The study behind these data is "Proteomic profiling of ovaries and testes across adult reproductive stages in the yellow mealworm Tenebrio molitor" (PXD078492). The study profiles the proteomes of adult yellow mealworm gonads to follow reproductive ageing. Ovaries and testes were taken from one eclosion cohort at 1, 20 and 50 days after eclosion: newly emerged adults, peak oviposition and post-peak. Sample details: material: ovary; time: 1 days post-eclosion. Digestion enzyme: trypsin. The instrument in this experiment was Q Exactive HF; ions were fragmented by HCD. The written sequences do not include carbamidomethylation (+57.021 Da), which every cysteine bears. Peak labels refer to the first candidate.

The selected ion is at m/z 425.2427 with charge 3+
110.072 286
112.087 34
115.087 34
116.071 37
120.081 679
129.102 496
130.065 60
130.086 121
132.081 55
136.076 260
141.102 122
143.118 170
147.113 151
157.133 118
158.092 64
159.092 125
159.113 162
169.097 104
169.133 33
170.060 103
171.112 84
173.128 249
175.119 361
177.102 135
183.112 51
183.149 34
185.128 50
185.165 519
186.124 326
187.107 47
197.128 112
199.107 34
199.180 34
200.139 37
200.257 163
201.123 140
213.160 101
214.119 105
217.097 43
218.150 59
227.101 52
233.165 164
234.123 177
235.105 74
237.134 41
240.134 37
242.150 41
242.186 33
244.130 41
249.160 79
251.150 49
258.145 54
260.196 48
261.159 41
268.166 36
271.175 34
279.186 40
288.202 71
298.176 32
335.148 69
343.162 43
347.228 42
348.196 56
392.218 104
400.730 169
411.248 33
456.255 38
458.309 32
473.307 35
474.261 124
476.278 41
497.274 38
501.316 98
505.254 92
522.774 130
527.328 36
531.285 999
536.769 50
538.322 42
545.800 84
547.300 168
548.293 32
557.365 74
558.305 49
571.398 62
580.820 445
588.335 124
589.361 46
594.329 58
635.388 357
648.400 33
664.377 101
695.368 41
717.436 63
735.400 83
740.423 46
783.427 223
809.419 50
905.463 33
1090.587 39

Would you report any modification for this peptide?
No, there is none to report.

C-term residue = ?
Residue: arginine (R).

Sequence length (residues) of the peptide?
11 residues.

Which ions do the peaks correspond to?
175.119 -> y1 +R | 547.300 -> y5 | 400.730 -> y7²⁺ +PR | 474.261 -> y8²⁺ +F | 531.285 -> y9²⁺ +N | 580.820 -> y10²⁺ +V | 213.160 -> b2 +LV | 158.092 -> y1-NH3 | 783.427 -> y7-NH3 | 392.218 -> y7-NH3²⁺ | 522.774 -> y9-NH3²⁺ | 185.165 -> a2 | 112.087 -> Imm-R-NH3 | 120.081 -> Imm-F

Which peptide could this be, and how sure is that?
LVNFPRPAFGR (prob. 0.99)

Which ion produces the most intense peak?
The identity of the m/z 531.285 peak is y9²⁺: the last 9 residues (NFPRPAFGR), charge 2+.

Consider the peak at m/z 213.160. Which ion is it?
The ion observed at m/z 213.160 is b2. It represents the first 2 residues (LV), charge 1+.

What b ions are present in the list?
b2.